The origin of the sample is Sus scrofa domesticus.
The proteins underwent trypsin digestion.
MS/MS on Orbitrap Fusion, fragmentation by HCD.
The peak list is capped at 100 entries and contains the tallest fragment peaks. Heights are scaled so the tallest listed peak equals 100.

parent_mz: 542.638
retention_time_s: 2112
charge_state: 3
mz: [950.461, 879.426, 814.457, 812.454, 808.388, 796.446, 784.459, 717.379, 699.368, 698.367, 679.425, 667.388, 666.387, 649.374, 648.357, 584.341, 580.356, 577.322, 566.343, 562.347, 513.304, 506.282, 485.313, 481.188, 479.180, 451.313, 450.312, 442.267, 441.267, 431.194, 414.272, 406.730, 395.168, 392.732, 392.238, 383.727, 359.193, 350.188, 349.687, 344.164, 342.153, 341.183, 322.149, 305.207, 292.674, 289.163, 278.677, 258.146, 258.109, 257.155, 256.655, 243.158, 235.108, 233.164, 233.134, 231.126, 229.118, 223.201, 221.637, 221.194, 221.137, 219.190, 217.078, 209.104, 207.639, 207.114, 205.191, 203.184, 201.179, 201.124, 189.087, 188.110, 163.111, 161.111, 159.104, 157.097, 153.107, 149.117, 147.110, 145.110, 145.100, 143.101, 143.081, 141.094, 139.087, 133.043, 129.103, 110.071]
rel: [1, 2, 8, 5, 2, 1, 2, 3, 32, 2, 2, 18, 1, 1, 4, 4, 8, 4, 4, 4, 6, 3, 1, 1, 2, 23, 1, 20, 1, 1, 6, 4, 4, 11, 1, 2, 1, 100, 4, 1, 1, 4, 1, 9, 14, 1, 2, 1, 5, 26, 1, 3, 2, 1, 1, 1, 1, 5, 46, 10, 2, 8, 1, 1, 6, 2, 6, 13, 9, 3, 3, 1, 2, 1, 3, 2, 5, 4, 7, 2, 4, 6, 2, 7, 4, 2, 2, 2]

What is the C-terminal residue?
It is lysine (K).

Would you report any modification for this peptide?
Yes. On the peptide: an iTRAQ 8-plex tag on the N-terminus and an iTRAQ 8-plex tag on K9.

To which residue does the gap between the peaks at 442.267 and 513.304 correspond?
The residue matching the gap of 71.037 is alanine (A), residue mass 71.037.

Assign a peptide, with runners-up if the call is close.
- [iTRAQ8plex]-HAADIFSEK[iTRAQ8plex], probability 0.99

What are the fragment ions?
ion	m/z
y1	451.313
y2	580.356
y3	667.388
y4	814.457
b1	442.267
b1^2+	221.637
b2	513.304
b2^2+	257.155
b3	584.341
b3^2+	292.674
b4	699.368
b4^2+	350.188
b5	812.454
b5^2+	406.730
y2-18	562.347
y3-18	649.374
y4-18	796.446
b4-18^2+	341.183
a1	414.272
a2	485.313
a5	784.459
internal AA	143.081
internal DI-28	201.124
internal DI	229.118
internal FS	235.108
internal AAD	258.109
H immonium	110.071

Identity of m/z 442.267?
For m/z 442.267, the assignment is b1: the first residue (H), charge 1+.

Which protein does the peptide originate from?
Nebulin isoform 3 (A0A481BBQ7), residues 4108 to 4116; it is shared, with other genes numbering 65.